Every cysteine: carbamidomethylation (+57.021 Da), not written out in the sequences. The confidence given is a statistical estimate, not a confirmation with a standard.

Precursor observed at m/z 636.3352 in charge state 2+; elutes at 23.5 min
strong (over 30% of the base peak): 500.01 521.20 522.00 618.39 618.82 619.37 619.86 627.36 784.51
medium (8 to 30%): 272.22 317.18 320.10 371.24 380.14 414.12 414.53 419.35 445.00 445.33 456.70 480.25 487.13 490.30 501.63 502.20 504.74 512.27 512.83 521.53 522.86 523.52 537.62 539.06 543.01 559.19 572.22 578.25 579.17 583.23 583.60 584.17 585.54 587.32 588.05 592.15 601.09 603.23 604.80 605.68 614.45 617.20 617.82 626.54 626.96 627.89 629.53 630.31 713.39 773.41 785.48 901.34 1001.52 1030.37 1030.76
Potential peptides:
- TEEKAEAVAAPR (very strong, 99%)
Modifications: none; Elemental formula: C53H90N16O20; Precursor error: +3.2 ppm; Backbone bonds with an ion: 6 of 11; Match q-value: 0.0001; Measured neutral mass: 1270.656 Da; Stretches of unproven order: T1-E2, E3-K4, A7-V8, P11-R12
Fragment ions: y2+ (272.22); y4+ (414.12); y10++ (521.20); b5+ (559.19); y6+ (584.17); precursor-H2O++ (627.36); y7+ (713.39); y8+ (784.51); y8+ M+1 (785.48)

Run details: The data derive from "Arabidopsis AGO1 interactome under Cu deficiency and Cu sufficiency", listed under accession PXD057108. The sample material stems from Arabidopsis thaliana. Experimental condition: strain: Col-0; material: seedlings; time: 12 days growth; extract: Strep-Tactin affinity purification of TST-AGO1 complexes. enzyme=trypsin. Spectra were acquired by CID fragmentation; the instrument was Orbitrap Fusion. Expect fragment mass errors of up to 0.5 m/z.